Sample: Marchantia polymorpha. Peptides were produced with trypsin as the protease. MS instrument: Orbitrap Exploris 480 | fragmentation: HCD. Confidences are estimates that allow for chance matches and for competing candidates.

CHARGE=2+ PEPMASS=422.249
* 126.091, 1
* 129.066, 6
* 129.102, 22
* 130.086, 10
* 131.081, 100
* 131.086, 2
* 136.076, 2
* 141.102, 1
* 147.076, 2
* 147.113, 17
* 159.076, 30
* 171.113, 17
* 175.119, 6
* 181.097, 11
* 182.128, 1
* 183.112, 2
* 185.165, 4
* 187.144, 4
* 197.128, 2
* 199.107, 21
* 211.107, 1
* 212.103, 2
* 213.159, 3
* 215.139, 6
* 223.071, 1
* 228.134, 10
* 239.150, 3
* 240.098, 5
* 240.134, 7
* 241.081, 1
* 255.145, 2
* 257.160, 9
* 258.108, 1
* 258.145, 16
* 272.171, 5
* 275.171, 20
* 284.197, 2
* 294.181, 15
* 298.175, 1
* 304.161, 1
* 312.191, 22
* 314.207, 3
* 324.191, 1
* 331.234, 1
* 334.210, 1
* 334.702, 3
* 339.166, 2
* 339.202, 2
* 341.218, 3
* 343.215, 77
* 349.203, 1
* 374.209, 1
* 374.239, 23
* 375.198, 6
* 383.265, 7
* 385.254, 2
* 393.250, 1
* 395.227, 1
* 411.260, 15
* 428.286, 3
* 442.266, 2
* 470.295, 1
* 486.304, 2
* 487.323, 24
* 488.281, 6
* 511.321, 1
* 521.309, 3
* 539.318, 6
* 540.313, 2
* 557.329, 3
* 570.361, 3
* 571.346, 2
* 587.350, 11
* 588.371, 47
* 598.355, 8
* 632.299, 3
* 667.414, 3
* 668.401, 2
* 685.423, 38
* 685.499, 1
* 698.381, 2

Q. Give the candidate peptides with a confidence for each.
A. SAPTIVQK
How sure: 99%
Other candidates: none

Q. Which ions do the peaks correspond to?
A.
y1: 147.113
y2: 275.171
y3: 374.239
y4: 487.323
y5: 588.371
y6: 685.423
y6++: 343.215
b2: 159.076
y1-H2O: 129.102
y1-NH3: 130.086
y2-H2O: 257.160
y2-NH3: 258.145
y4-NH3: 470.295
y5-H2O: 570.361
y5-NH3: 571.346
y6-H2O: 667.414
y6-NH3: 668.401
y6-H2O++: 334.210
y6-NH3++: 334.702
b4-H2O: 339.166
a2: 131.081
a3: 228.134
PT-CO internal: 171.113
PT-H2O internal: 181.097
IV-CO internal: 185.165
TI-CO internal: 187.144
TI-H2O internal: 197.128
PT internal: 199.107
IV internal: 213.159
TI internal: 215.139
PTI-H2O internal: 294.181
PTI internal: 312.191
TIV internal: 314.207
IVQ internal: 341.218
PTIV internal: 411.260
TIVQ internal: 442.266
PTIVQ internal: 539.318

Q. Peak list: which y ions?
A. y1, y2, y3, y4, y5 and y6.

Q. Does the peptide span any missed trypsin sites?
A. None were missed.

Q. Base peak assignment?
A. The peak at m/z 131.081 is assigned to a2, which represents the first 2 residues (SA), charge 1+, minus CO.

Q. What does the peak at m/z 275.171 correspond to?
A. The peak at m/z 275.171 is assigned to y2, which represents the last 2 residues (QK), charge 1+.